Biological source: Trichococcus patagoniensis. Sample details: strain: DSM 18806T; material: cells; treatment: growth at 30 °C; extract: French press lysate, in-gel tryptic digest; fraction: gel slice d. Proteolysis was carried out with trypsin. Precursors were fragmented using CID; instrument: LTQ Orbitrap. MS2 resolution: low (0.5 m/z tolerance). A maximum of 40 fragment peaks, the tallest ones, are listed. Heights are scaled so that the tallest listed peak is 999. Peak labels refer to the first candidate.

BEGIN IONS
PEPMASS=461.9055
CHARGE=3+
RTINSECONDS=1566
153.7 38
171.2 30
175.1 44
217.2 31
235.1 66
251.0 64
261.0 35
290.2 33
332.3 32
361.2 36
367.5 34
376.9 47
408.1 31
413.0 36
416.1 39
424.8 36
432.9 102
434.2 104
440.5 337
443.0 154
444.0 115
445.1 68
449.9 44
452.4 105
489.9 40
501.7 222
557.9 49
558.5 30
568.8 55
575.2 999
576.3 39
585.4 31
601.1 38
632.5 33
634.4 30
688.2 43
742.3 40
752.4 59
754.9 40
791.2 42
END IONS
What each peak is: [(742.3, "y7"), (501.7, "y9^2 +LM[+15.9949]"), (575.2, "y10^2 +F"), (432.9, "y11^3 +M[+15.9949]"), (443.0, "y4-H2O")]
Interpretation: SM[+15.9949]FLM[+15.9949]LAPKADK
P(correct): 99%
Alternatives: none
Modified residues: oxidation on M2 and oxidation on M5; Elemental formula: C61H102N14O18S2; Precursor error: +0.6 ppm; Matched intensity: 44%; Cleavages seen: 4 of 11; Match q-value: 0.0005; Protein's organism: Trichococcus patagoniensis